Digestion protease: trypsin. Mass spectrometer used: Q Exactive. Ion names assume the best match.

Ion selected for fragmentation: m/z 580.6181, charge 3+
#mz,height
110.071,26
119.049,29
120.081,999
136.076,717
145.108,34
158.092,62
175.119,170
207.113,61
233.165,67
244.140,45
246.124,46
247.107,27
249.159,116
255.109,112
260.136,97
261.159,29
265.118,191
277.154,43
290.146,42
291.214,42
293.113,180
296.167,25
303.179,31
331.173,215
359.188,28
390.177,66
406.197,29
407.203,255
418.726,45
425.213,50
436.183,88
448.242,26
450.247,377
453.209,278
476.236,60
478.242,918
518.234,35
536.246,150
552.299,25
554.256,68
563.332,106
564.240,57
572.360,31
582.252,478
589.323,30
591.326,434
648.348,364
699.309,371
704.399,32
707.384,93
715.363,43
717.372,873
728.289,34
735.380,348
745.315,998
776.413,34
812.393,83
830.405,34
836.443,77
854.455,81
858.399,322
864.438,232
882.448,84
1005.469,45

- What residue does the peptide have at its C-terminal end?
  Residue: arginine (R).

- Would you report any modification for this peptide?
  Yes. Modification entry: an iTRAQ 4-plex tag on the N-terminus and formylation on S12.

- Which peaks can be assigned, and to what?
  175.119,y1
290.146,y2
453.209,y3
582.252,y4
745.315,y5
858.399,y6
1005.469,y7
260.136,b1
331.173,b2
478.242,b3
591.326,b4
648.348,b5
735.380,b6
882.448,b7
158.092,y1-NH3
436.183,y3-NH3
564.240,y4-H2O
728.289,y5-NH3
717.372,b6-H2O
864.438,b7-H2O
303.179,a2
450.247,a3
563.332,a4
707.384,a6
854.455,a7
233.165,int(FL-CO)
249.159,int(LY-CO)
261.159,int(FL)
265.118,int(YE-CO)
277.154,int(LY)
293.113,int(YE)
406.197,int(LYE)
120.081,F immonium
136.076,Y immonium
145.108,cleaved tag

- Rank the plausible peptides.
  [iTRAQ4plex]-DAFLGSFLYEYS[Formyl]R (confidence 0.90)